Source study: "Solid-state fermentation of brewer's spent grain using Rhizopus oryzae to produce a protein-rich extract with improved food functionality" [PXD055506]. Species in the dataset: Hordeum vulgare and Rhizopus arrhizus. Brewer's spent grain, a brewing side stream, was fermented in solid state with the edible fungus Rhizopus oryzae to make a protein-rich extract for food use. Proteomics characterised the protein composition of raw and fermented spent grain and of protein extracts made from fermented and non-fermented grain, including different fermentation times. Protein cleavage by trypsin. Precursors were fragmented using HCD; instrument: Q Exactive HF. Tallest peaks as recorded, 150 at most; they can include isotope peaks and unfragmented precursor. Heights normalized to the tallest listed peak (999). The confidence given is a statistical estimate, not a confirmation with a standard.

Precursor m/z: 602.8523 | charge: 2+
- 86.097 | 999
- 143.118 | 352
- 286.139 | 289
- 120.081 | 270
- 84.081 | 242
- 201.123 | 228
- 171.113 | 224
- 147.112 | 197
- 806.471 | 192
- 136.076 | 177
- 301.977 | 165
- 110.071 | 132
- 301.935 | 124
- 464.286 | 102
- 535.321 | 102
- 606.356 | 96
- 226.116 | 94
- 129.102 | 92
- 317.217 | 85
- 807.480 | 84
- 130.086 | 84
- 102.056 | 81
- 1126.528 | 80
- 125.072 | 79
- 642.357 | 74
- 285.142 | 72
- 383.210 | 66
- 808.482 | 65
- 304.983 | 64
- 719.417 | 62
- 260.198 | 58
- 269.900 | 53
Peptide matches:
  VADISLAAFGLK 0.99
Monoisotopic mass: 1203.6863 Da; Precursor mass error: +3.1 ppm; Bond coverage: 9 of 11; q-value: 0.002; Neutral mass: 1203.690 Da; Stretches of unproven order: V1-A2, S5-L6
Peak identities:
84.081 imm K-NH3
86.097 imm L/I
120.081 imm F
129.102 y1-H2O
130.086 y1-NH3
143.118 a2
147.112 y1
171.113 b2
201.123 int IS
260.198 y2
286.139 b3
317.217 y3
464.286 y4
535.321 y5
606.356 y6
806.471 y8
807.480 y8 iso1
808.482 y8 iso2